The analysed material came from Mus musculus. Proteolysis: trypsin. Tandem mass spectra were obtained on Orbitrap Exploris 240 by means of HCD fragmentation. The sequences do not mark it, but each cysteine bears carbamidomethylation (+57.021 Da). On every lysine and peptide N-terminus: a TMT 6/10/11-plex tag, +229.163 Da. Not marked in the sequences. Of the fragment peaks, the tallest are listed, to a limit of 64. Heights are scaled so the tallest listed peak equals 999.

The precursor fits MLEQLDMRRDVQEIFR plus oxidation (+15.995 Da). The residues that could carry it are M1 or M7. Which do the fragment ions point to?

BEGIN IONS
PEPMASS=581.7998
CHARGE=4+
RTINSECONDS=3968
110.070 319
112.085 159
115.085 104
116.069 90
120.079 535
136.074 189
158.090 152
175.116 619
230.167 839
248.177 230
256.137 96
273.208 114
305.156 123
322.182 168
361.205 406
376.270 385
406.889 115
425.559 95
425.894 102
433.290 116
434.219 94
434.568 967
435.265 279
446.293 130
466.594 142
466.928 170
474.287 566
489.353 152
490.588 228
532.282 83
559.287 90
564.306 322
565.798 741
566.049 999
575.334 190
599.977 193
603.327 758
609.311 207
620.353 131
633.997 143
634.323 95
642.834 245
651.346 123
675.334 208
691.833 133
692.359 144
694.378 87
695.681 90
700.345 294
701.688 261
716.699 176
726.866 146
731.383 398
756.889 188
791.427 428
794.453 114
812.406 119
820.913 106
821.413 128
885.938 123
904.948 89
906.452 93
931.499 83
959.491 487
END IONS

The modification sits at M7, so the peptide is MLEQLDM[Oxidation]RRDVQEIFR. A modification at M7 accounts for b2 at 474.287, b3 at 603.327 and b6 at 959.491, whereas one at M1 does not.

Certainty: almost certain
Annotation:
112.085: imm. R-NH3
120.079: imm. F
158.090: y1-NH3
175.116: y1
230.167: intact tag
305.156: y2-NH3
322.182: y2
361.205: b1
406.889: y9(3+)
435.265: y3
446.293: a2
474.287: b2
564.306: y4
565.798: precursor-CH4SO(4+)
566.049: precursor-CH4SO(4+) iso1
575.334: a3
603.327: b3
675.334: y5-NH3
692.359: y5
731.383: b4
791.427: y6
906.452: y7
931.499: a6
959.491: b6